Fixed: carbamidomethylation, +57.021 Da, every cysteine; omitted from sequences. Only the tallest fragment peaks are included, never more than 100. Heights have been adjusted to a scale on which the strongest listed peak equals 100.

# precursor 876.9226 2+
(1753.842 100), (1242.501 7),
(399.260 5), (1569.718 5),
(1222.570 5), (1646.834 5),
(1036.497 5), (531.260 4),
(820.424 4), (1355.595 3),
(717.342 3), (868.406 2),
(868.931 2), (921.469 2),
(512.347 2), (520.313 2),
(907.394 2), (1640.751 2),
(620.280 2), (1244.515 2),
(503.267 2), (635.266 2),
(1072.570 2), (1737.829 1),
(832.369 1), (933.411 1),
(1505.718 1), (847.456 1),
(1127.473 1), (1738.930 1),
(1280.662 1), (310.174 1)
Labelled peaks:
mz,ion
310.174,y2
520.313,y4
820.424,y7
921.469,y8
1036.497,y9
1222.570,y10
531.260,b4
717.342,b5
832.369,b6
933.411,b7
503.267,a4
868.406,prec-NH3++
Possible identities:
1) MNAK(hib)WDTGENPIYK: weak, 40%
2) something else: weak, 60%

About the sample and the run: Sample origin: Mus musculus. Recorded for this sample: material: kidney. Digestion enzyme: trypsin. Source instrument: timsTOF Pro. Fragments with a clear isotope pattern were recalculated as singly charged ions.